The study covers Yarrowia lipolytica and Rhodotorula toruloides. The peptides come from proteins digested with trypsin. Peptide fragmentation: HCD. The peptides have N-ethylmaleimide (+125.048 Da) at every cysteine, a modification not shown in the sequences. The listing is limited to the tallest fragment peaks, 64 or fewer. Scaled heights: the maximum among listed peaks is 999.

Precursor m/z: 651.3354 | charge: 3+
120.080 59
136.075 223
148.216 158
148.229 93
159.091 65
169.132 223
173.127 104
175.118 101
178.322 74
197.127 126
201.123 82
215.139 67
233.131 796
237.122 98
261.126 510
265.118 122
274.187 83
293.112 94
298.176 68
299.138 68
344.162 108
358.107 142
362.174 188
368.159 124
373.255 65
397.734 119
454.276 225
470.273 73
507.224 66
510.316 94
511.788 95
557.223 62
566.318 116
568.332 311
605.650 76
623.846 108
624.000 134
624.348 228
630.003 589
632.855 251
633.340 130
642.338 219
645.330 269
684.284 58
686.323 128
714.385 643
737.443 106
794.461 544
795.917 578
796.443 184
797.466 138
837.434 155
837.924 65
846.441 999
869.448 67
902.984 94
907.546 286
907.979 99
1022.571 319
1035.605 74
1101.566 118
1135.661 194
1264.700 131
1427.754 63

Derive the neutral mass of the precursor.
A neutral mass of 1950.984 Da follows from (m/z − 1.00728) × 3.

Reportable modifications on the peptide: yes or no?
Yes. Modification list: oxidation on M1.

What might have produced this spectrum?
M[Oxidation]LTYYELDLGLNHVVR, 0.99

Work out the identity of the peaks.
175.118,y1
274.187,y2
373.255,y3
510.316,y4
737.443,y6
794.461,y7
397.734,y7++
907.546,y8
454.276,y8++
1022.571,y9
511.788,y9++
1135.661,y10
568.332,y10++
1264.700,y11
632.855,y11++
1427.754,y12
714.385,y12++
795.917,y13++
846.441,y14++
902.984,y15++
261.126,b2
362.174,b3
623.846,y11-H2O++
837.434,y14-H2O++
837.924,y14-NH3++
197.127,b2-CH4SO
298.176,b3-CH4SO
344.162,b3-H2O
507.224,b4-H2O
233.131,a2
630.003,precursor-CH4SO+++
645.330,precursor-H2O+++
215.139,internal LT
237.122,internal TY-CO
265.118,internal TY
293.112,internal YE
557.223,internal TYYE
136.075,imm(Y)

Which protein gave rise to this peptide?
Pre-mRNA-splicing factor RSE1 (Rt10032_c08g3614, A0A511KGV0, Rhodotorula toruloides), residues 228 to 243 (other genes whose proteins hold it: 3).

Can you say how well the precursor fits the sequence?
m/z calculated: 651.3364. Resulting error: -1.5 ppm.